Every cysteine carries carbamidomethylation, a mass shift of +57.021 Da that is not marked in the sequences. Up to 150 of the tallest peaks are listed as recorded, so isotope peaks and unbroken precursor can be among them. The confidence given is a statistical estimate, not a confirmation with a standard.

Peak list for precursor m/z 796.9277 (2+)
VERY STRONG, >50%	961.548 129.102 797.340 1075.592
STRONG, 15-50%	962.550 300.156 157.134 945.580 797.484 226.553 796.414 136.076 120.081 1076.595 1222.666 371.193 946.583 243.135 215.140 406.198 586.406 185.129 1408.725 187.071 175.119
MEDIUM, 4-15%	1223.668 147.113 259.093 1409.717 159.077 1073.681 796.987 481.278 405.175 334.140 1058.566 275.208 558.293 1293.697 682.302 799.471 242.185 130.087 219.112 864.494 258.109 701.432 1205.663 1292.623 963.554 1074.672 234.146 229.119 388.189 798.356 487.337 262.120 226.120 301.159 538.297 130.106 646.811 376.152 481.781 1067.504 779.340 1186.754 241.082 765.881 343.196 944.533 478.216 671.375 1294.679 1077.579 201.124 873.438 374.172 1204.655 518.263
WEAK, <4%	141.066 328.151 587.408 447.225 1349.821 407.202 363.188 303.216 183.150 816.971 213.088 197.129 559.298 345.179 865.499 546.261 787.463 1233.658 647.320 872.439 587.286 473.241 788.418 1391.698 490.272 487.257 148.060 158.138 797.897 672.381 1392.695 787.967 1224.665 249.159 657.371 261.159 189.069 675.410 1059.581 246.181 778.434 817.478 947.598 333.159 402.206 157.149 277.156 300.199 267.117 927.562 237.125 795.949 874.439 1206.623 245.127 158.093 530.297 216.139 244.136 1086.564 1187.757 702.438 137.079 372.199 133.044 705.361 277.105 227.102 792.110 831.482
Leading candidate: AIDAFNPYDVAIKR
Chance of being right: 0.99
Modified residues: none
Intensity explained: 49%
Backbone bonds with an ion: 11 of 13
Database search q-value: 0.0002
Source protein: Amidohydrolase, imidazolonepropionase (Ferpe_0662, H9UB97)
Protein's organism: Fervidobacterium pennivorans
Measured neutral mass: 1591.841 Da
Order not fixed by the main ion series: A1-I2, A11-I12
Peak assignments:
- Imm-F, 120.081
- Imm-Y, 136.076
- Imm-Y M+1, 137.079
- a2, 157.134
- y1-NH3, 158.093
- a2 M+1, 158.138
- DA-CO internal, 159.077
- y1, 175.119
- b2, 185.129
- DA internal, 187.071
- ID-CO internal, 201.124
- AF internal, 219.112
- ID internal, 229.119
- IK internal, 242.185
- FN internal, 262.120
- b3, 300.156
- b3 M+1, 301.159
- y2, 303.216
- AFN internal, 333.159
- DAF internal, 334.140
- a4, 343.196
- b4, 371.193
- b4 M+1, 372.199
- PYD internal, 376.152
- IDAF internal, 447.225
- y8 2+, 481.278
- y8 2+ M+1, 481.781
- y4, 487.337
- b5, 518.263
- y9 2+, 538.297
- PYDVA internal, 546.261
- y5, 586.406
- y5 M+1, 587.408
- y6, 701.432
- y6 M+1, 702.438
- p-NH3 2+, 788.418
- y7, 864.494
- y7 M+1, 865.499
- y8, 961.548
- y8 M+1, 962.550
- y8 M+2, 963.554
- y9-NH3, 1058.566
- y9, 1075.592
- y9 M+1, 1076.595
- y10-H2O, 1204.655
- y10, 1222.666
- y10 M+1, 1223.668
- y10 M+2, 1224.665
- y11, 1293.697
- y12-NH3, 1391.698
- y12-NH3 M+1, 1392.695
- y12, 1408.725
- y12 M+1, 1409.717

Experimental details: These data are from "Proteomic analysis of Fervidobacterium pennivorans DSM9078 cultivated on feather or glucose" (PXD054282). The sample originates from Fervidobacterium pennivorans DSM 9078. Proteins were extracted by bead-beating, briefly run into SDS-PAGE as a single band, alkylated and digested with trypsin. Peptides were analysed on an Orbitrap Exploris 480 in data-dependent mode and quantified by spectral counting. The protease here was trypsin. MS instrument: Orbitrap Exploris 480.